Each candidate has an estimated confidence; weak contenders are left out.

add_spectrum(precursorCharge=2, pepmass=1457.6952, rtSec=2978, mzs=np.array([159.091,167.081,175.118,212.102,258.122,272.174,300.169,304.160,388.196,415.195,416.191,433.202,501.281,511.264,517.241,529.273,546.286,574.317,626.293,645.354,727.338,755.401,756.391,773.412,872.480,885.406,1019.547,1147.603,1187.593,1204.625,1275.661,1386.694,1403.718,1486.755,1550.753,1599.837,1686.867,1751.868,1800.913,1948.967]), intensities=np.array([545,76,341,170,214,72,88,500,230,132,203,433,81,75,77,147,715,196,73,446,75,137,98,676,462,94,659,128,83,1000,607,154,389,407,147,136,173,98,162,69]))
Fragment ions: {"175.118": "y1 +R", "304.160": "y2 +E", "433.202": "y3 +E", "546.286": "y4 +L", "645.354": "y5 +V", "773.412": "y6 +Q", "872.480": "y7 +V", "1019.547": "y8 +F", "1147.603": "y9 +Q", "1204.625": "y10 +G", "1275.661": "y11 +A", "1403.718": "y12 +Q", "1550.753": "y13 +M(+15.99)", "416.191": "b4", "529.273": "b5 +L", "415.195": "y3-H2O", "755.401": "y6-H2O", "756.391": "y6-NH3", "1187.593": "y10-NH3", "1386.694": "y12-NH3", "1486.755": "y13-CH4SO", "1599.837": "y14-CH4SO", "1686.867": "y15-CH4SO", "1800.913": "y16-CH4SO", "212.102": "b3-H2O", "511.264": "b5-H2O", "626.293": "b6-H2O", "727.338": "b7-H2O", "885.406": "b9-H2O", "388.196": "a4", "501.281": "a5", "258.122": "internal-AW", "272.174": "internal-WL-CO", "300.169": "internal-WL", "159.091": "imm W"}
Match: GTAWLDTGTFNSLM(+15.99)QAGQFVQVLEER [99%]
Modifications: oxidation on M14
Chemical formula: C128H196N34O42S
Calculated monoisotopic mass: 2913.3967 Da
Backbone bonds with an ion: 15 of 25
Source protein: Glucose-1-phosphate thymidylyltransferase (Fjoh_0331, A5FN46)
Position in protein: 217-242
Measured neutral mass: 2913.376 Da

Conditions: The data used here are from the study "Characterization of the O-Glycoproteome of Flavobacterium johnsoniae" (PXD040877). The sample analysed here came from Flavobacterium johnsoniae UW101. Sample conditions: strain: UW101; material: soluble fraction; extract: SDS-PAGE gel bands, trypsin digest. Digestion: trypsin. The spectra were recorded on Orbitrap Fusion Lumos.